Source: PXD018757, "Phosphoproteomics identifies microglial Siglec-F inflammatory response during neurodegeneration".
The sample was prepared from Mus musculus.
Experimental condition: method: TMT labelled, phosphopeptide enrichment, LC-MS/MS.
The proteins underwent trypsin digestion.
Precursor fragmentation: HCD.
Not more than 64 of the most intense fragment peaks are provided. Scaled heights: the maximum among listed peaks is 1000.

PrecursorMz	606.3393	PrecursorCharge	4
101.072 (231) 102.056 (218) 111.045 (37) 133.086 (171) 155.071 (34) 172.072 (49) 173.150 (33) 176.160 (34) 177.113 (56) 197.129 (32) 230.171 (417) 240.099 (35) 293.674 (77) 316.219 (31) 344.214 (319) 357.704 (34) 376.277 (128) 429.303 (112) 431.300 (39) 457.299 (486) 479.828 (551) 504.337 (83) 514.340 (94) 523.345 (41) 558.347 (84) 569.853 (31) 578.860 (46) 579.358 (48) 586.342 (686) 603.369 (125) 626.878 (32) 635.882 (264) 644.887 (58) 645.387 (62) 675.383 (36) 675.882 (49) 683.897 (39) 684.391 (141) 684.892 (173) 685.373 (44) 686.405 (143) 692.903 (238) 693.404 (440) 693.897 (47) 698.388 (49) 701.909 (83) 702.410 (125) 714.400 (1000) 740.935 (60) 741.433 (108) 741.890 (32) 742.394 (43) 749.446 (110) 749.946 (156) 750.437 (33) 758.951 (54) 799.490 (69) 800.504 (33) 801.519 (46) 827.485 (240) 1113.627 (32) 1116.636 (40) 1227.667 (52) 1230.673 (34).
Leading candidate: [TMT6plex]-NLEQILNGGES[Phospho]PK[TMT6plex]QK[TMT6plex] 0.99
Molecular formula: C94[13C]12H180N24[15N]3O34P
Error: +1.8 ppm
Share of listed intensity explained: 69%
Bond coverage: 10 of 14
Organism: Mus musculus
Order taken from the database: N7-S11
Matched peaks: 101.072 -> immonium Q, 102.056 -> immonium E, 172.072 -> internal NG, 230.171 -> tag ion, 316.219 -> a1, 344.214 -> b1, 376.277 -> y1, 429.303 -> a2, 431.300 -> y3 2+, 457.299 -> b2, 479.828 -> y4 2+, 504.337 -> y2, 514.340 -> y5-H3PO4 2+, 558.347 -> a3, 578.860 -> y6-H3PO4 2+, 579.358 -> y6-H3PO4 2+ 13C, 586.342 -> b3, 635.882 -> y8-H3PO4 2+, 686.405 -> a4, 692.903 -> y9-H3PO4 2+, 714.400 -> b4, 741.890 -> y9 2+, 742.394 -> y9 2+ 13C, 749.446 -> y10-H3PO4 2+, 749.946 -> y10-H3PO4 2+ 13C, 799.490 -> a5, 827.485 -> b5